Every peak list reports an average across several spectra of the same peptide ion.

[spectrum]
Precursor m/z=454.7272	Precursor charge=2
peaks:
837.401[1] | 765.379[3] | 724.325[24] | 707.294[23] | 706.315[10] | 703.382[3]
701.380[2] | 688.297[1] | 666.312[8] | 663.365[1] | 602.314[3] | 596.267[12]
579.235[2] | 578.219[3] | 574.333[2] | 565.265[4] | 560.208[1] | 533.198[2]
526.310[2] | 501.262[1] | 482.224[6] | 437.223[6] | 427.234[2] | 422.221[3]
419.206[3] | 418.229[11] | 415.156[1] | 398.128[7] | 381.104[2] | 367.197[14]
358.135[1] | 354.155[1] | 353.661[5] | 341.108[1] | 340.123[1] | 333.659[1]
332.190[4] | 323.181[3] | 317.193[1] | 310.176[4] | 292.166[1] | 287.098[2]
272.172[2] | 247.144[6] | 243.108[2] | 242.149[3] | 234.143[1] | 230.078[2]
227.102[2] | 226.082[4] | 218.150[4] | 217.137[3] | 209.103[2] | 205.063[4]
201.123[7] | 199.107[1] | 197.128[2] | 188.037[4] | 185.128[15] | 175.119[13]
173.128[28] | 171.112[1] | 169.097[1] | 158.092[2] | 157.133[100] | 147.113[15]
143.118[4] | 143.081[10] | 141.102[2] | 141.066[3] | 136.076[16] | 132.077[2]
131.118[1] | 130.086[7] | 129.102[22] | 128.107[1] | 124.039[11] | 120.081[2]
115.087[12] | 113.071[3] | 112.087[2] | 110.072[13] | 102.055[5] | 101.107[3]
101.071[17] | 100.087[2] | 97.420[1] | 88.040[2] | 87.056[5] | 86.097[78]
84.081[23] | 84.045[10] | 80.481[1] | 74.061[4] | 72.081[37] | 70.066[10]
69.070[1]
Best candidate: AIQNDGYK (confidence 0.99)
Mods: none; Theoretical neutral mass: 907.4399 Da; Explained intensity: 59%; Backbone bonds with an ion: 7 of 7; Source protein: Cold shock protein CspA (cspA, P0A9X9); Residues: 36-43; Taxon: Escherichia coli
Marked peaks: a2 = 157.13; imm(L/I) = 86.10; y6 = 724.33; imm(K-NH3) = 84.08; y6-NH3 = 707.29; y1-H2O = 129.10; imm(Q) = 101.07; imm(Y) = 136.08; b2 = 185.13; y1 = 147.11; y3 = 367.20; y5 = 596.27; imm(Q-NH3) = 84.05; y6-H2O = 706.32; y1-NH3 = 130.09; y4 = 482.22; y6-H2O++ = 353.66; imm(N) = 87.06; y2 = 310.18; internal IQ = 242.15; imm(K) = 101.11; y7++ = 419.21; internal NDG = 287.10; imm(D) = 88.04; y5-NH3 = 579.24; internal QN = 243.11; internal ND = 230.08; internal QNDG = 415.16; y7 = 837.40; y6-NH3++ = 354.16; y2-H2O = 292.17; internal QND = 358.14

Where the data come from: The sample under study is from Escherichia coli. Fragmentation method: HCD.